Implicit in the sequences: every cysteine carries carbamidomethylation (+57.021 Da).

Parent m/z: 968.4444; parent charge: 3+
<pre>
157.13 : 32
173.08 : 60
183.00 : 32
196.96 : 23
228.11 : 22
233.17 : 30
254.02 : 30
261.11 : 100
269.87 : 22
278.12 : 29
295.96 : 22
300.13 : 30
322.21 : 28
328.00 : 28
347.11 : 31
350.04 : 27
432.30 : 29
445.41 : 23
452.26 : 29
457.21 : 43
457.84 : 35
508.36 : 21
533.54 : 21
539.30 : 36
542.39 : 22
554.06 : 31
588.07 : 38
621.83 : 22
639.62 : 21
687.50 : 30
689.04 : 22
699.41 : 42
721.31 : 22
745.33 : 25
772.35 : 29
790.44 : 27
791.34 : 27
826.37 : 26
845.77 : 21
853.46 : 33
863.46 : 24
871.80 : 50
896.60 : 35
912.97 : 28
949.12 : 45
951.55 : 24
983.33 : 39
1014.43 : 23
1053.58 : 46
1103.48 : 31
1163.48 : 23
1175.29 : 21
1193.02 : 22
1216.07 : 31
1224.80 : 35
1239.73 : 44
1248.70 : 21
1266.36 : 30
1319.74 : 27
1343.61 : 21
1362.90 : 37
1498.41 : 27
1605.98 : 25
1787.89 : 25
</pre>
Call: RGPAAAAGGGSSGSGGGGGGGGSGGGGSGGGSRLSDGR
Est. probability: 50%
Other possibilities: none of these, probability 50%
Assignments:
347.11 → y3
790.44 → y7
871.80 → b25 2+
157.13 → y1-H2O
772.35 → y7-H2O
196.96 → b2-NH3
853.46 → b11 or y22 2+

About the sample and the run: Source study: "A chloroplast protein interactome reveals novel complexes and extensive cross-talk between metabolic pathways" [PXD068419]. The biological material was derived from Chlamydomonas reinhardtii. Sample details: material: cells; genotype: expressing Venus-3xFLAG-tagged chloroplast protein; treatment: anti-FLAG affinity purification; medium: TP medium, air bubbling, 150 umol photons m-2 s-1 light; extract: FLAG pull-down eluate, in-gel tryptic digest. Digestion enzyme: trypsin. Instrument = Orbitrap Fusion Lumos. Fragments were measured at unit resolution, so match them within 0.5 m/z.